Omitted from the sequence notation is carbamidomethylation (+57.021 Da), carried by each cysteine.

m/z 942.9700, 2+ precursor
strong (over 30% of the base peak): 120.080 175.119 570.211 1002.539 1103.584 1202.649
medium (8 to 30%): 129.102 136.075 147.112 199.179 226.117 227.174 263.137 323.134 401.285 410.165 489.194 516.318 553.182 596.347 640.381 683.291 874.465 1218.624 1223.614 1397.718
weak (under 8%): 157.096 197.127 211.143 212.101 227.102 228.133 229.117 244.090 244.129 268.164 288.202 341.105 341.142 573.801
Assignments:
175.119  y1 +R
288.202  y2 +I
401.285  y3 +I
516.318  y4 +D
874.465  y7 +NLM
1002.539  y9 +GA
1103.584  y10 +T
1202.649  y11 +V
341.142  b3 +[-17.0265]-QTQ
570.211  b5 +ND
683.291  b6 +L
323.134  b3-H2O
553.182  b5-NH3
199.179  int(II-CO)
227.174  int(II)
228.133  int(NL)
229.117  int(DL)
Plausible peptides:
#1 [-17.0265]-QTQNDLVTGANLMDIIR, 99%
Modifications: cyclisation to pyroglutamate on the N-terminus; Chemical formula: C79H133N23O28S; Precursor mass error: -8.3 ppm; Backbone bonds with an ion: 10 of 16; Protein's organism: Homo sapiens; Order not fixed by the main ion series: Q1-Q3, N4-D5, G9-A10, N11-M13

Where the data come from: Sample source (organism): Homo sapiens. Sample conditions: run type: fraction series; strain: HEK293; material: cells; dose: 1 mg peptide; fraction: 01. Protein digestion was performed with trypsin. Peptides were fragmented with HCD.